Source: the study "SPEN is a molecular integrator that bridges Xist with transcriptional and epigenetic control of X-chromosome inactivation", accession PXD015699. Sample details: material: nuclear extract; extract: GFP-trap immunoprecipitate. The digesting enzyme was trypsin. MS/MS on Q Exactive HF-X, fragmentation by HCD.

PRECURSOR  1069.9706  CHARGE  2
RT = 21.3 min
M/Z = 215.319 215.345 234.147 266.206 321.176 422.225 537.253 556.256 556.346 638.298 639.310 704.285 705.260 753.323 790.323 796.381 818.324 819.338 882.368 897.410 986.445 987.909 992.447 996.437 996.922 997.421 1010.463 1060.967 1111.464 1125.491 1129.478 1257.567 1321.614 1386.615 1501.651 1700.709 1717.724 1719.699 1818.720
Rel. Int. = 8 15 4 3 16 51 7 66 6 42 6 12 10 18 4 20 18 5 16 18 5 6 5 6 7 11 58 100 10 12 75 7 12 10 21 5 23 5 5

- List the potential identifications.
  ETDSDRNPVDKEDTDTSSK
Confidence in the match: firm

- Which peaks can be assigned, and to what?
    234.147 y2 +SK
  321.176 y3 +S
  422.225 y4 +T
  537.253 y5 +D
  638.298 y6 +T
  753.323 y7 +D
  882.368 y8 +E
  1010.463 y9 +K
  1125.491 y10 +D
  1321.614 y12 +PV
  796.381 y14^2 +RN
  897.410 y16^2 +SD
  704.285 b6
  818.324 b7 +N
  1129.478 b10 +PVD
  1257.567 b11 +K
  1386.615 b12 +E
  1501.651 b13 +D
  1717.724 b15 +TD
  996.922 b18^2 +TSS
  992.447 y9-18
  996.437 b9-18
  997.421 b9-17
  1111.464 b10-18
  987.909 b18-18^2
  1060.967 parent-18^2

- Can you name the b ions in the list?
  b6, b7, b10, b11, b12, b13, b15 and b18.

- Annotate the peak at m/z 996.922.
  m/z 996.922 is b18^2: the first 18 residues (ETDSDRNPVDKEDTDTSS), charge 2+.

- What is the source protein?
  RNA binding motif protein 6 (Rbm6, S4R1W5), residues 1031 to 1049.

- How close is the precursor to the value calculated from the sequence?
  The error is +0.9 ppm, given a calculated m/z of 1069.9696.